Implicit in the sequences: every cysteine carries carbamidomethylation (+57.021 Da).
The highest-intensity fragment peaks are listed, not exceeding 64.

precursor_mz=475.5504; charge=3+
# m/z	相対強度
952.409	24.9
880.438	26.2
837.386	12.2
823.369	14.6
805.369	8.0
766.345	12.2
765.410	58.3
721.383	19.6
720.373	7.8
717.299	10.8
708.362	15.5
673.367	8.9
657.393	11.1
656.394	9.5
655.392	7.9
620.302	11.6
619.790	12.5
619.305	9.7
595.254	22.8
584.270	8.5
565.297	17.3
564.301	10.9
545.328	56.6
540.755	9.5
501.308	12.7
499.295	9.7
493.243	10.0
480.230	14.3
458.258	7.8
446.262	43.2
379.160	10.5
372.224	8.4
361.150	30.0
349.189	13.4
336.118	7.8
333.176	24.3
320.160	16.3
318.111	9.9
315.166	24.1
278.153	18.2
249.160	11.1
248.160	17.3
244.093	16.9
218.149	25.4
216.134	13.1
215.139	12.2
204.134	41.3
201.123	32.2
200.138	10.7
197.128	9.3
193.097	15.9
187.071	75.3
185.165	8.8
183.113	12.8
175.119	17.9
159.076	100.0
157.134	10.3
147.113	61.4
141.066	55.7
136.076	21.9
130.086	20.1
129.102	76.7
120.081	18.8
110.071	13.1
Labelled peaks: {"129.102": "y1-H2O", "130.086": "y1-NH3", "147.113": "y1", "159.076": "a2", "187.071": "b2", "278.153": "y2", "318.111": "int. DMA", "349.189": "y3", "480.230": "y4", "540.755": "y9++", "584.270": "y10++", "595.254": "y5", "619.790": "y11++", "717.299": "b7", "823.369": "y7", "952.409": "y8"}
Candidates, best first:
  GEASKEDIDMAMK (almost certain)
Modified residues: none
Error: -2.1 ppm
Source protein: Hydroxyacyl-coenzyme A dehydrogenase, mitochondrial (HADH, F1N338)
Organism: Bos taurus
Measured neutral mass: 1423.629 Da
Order not fixed by the main ion series: G1-E2
Likely interfering peptide: ADGYVLEGK, 2+, precursor 476.25. Ions: y2 204.134, b3 244.093, y3 333.176, y4 446.262, y5 545.328, b6 619.305, y7 765.410, b8 805.369, y8 880.438

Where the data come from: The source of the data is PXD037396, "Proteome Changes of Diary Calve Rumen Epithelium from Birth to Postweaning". This sample is of Bos taurus origin. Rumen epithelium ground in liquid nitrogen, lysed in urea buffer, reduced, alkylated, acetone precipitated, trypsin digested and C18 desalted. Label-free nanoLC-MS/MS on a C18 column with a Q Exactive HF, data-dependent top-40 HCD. Sample conditions: strain: Holstein; material: rumen epithelium. The protease here was trypsin. The spectra come from Q Exactive HF, and fragmentation was by HCD.